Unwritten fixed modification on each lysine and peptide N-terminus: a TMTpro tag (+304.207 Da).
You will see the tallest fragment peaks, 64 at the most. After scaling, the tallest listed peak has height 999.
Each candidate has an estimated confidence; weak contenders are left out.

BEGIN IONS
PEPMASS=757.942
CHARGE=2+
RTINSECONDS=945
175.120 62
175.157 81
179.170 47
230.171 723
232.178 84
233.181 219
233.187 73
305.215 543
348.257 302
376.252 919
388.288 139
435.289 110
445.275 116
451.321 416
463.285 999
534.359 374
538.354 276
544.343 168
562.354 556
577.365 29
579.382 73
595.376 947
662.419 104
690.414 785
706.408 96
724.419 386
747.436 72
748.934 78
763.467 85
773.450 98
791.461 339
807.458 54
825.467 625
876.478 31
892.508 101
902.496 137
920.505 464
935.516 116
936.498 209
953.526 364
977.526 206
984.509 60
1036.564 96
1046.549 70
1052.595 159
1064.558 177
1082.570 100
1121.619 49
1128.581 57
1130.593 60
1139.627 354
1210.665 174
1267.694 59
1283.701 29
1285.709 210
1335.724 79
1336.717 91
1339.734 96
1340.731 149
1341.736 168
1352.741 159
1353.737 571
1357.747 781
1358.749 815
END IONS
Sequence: ASVQTEGSK, almost certain
PTMs: only the fixed ones; Chemical formula: C52[13C]14H113N13[15N]4O22; Theoretical neutral mass: 1513.8597 Da; Bond coverage: 8 of 8; From protein: Protein mono-ADP-ribosyltransferase PARP3 (Parp3, Q3ULW8); Species: Mus musculus; Order taken from the database: none
Fragment annotation: {"305.215": "whole tag", "348.257": "a1", "376.252": "b1", "435.289": "a2", "445.275": "b2-H2O", "451.321": "y1", "463.285": "b2", "534.359": "a3", "538.354": "y2", "544.343": "b3-H2O", "562.354": "b3", "577.365": "y3-H2O", "595.376": "y3", "662.419": "a4", "690.414": "b4", "706.408": "y4-H2O", "724.419": "y4", "748.934": "precursor-H2O^2", "763.467": "a5", "773.450": "b5-H2O", "791.461": "b5", "807.458": "y5-H2O", "825.467": "y5", "892.508": "a6", "902.496": "b6-H2O", "920.505": "b6", "935.516": "y6-H2O", "936.498": "y6-NH3", "953.526": "y6", "977.526": "b7", "1036.564": "a8", "1046.549": "b8-H2O", "1052.595": "y7", "1064.558": "b8", "1121.619": "y8-H2O", "1139.627": "y8"}

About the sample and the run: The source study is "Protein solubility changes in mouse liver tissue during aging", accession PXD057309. Sample source (organism): Mus musculus. Sample details: run type: fraction series; material: liver; fraction: 31. Peptides were generated by digestion with trypsin. Measured on Orbitrap Exploris 480 (HCD).